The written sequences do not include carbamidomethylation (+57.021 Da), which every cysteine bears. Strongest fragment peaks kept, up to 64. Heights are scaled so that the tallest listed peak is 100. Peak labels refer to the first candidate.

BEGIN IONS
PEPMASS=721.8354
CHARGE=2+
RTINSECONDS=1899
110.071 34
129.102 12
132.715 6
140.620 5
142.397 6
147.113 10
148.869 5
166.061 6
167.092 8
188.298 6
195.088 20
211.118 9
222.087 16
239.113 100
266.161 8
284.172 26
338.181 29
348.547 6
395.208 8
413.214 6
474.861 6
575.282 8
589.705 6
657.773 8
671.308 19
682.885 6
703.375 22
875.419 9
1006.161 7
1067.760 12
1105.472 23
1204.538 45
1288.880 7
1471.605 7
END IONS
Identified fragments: 147.113 y_1, 284.172 y_2, 413.214 y_3, 875.419 y_7, 1105.472 y_9, 1204.538 y_10, 671.308 y_11 2+, 239.113 b_2, 338.181 b_3, 129.102 y_1-H2O, 266.161 y_2-H2O, 395.208 y_3-H2O, 211.118 a_2, 110.071 imm H
Rank 1: THVDDFDTVEHK
Estimated probability: 90%
Could also be: none
Modifications: none | Formula: C62H91N17O23 | Theoretical neutral mass: 1441.6474 Da | Precursor mass error: +6.1 ppm | Intensity explained: 66% | Protein match: catechol O-methyltransferase (AXG93_4486s1130, A0A176WAD1) | Position in protein: 214-225 | Organism: Marchantia polymorpha | Neutral mass: 1441.656 Da

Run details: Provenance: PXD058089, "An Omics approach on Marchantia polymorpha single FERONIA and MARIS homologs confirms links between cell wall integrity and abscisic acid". Species sampled: Marchantia polymorpha. Recorded for this sample: run type: fraction series; material: thallus with rhizoids; pooled conditions: Tak-1, Tak-2, Mpfer-1, Mpmri-1; extract: strong cation exchange fractionation; fraction: SCX fraction 8. Peptides were produced with trypsin as the protease. Measured on Q Exactive Plus (HCD).